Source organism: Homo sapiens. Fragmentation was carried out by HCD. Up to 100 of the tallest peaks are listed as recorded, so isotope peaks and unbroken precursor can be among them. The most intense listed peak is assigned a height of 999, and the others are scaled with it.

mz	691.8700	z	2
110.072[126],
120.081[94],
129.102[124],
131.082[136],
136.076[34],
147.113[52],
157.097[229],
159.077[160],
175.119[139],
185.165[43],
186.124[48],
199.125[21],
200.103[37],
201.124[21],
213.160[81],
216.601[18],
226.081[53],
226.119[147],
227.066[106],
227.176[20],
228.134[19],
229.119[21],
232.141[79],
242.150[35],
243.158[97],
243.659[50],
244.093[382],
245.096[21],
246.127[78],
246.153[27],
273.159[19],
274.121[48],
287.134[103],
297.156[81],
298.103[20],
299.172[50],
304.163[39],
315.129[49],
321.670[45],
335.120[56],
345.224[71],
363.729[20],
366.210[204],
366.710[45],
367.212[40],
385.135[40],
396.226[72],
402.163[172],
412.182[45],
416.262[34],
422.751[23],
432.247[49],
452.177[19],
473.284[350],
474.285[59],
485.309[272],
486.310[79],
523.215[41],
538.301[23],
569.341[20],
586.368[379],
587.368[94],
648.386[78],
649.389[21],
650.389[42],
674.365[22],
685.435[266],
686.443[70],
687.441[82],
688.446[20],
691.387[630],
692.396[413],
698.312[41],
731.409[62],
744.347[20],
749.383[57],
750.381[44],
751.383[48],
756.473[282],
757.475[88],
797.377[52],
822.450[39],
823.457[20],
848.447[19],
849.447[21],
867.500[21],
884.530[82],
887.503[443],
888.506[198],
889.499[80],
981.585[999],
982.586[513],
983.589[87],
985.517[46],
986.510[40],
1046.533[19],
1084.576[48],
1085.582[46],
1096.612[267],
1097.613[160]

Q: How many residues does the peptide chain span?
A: It contains 14 residues.

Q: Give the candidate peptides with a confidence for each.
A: SAQDPQAVLGALGR (confidence 0.90)

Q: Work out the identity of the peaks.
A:
981.59	y_10
982.59	y_10 iso1
244.09	internal-QD
586.37	y_6
473.28	y_5
756.47	y_8
1096.61	y_11
685.44	y_7
402.16	b_4
159.08	b_2
1097.61	y_11 iso1
226.12	internal-PQ
175.12	y_1
131.08	a_2
287.13	b_3
587.37	y_6 iso1
757.48	y_8 iso1
983.59	y_10 iso2
884.53	y_9
297.16	internal-PQA
213.16	internal-VL
232.14	y_2
396.23	internal-PQAV
345.22	y_3
686.44	y_7 iso1
474.29	y_5 iso1
797.38	b_8
299.17	internal-QAV
315.13	internal-AQD
412.18	internal-AQDP
185.17	internal-VL-CO
698.31	b_7
385.14	b_4-NH3
200.10	internal-AQ
242.15	internal-LGA
416.26	y_4
867.50	y_9-NH3
245.10	internal-QD iso1
569.34	y_6-NH3

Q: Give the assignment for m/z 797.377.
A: That's b_8 at m/z 797.377, in other words the first 8 residues (SAQDPQAV), charge 1+.

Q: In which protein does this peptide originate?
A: Valine--tRNA ligase (VARS1, P26640), residues 124 to 137.

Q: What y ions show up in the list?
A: y1, y2, y3, y4, y5, y6, y7, y8, y9, y10 and y11.